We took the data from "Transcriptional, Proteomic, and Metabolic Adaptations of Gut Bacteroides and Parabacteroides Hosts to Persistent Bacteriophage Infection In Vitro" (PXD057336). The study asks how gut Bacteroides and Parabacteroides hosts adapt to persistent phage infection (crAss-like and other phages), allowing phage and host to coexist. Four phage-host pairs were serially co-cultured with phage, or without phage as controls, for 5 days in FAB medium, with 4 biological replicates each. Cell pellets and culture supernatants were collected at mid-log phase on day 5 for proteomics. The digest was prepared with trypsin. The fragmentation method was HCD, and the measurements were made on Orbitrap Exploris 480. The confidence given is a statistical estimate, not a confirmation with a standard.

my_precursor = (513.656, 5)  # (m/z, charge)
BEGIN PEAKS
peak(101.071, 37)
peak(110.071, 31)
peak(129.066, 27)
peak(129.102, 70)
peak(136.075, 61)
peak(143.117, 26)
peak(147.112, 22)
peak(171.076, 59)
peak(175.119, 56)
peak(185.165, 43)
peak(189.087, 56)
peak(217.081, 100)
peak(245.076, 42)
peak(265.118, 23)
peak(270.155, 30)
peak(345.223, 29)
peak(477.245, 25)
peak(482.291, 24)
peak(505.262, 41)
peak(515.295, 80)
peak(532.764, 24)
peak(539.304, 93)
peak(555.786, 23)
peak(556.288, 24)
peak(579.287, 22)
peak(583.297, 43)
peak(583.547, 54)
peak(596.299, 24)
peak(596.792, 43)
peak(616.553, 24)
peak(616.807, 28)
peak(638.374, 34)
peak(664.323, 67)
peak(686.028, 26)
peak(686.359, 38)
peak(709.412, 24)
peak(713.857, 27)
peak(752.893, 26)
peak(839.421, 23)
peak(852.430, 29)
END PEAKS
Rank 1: TDEYSQAHKPVVQQDEAVGHAVR
Posterior probability: 90%
Alternatives: none
Elemental formula: C109H170N34O38 | Calculated mass: 2563.2415 Da | Explained intensity: 51% | Cleavages seen: 9 of 22 | Neutral mass: 2563.244 Da | Order taken from the database: T1-D2, E3-Y4, S5-K9, P10-Q14, D15-E16, G19-H20, A21-V22
Peak assignments: 175.119: y1, 345.223: y3, 539.304: y5, 270.155: y5++, 638.374: y6, 709.412: y7, 477.245: y9++, 752.893: y14++, 686.028: y19+++, 217.081: b2, 532.764: y10-NH3++, 596.299: y11-H2O++, 596.792: y11-NH3++, 189.087: a2, 245.076: int(DE), 101.071: Q immonium, 110.071: H immonium, 136.075: Y immonium, 686.359: y19+++ isotope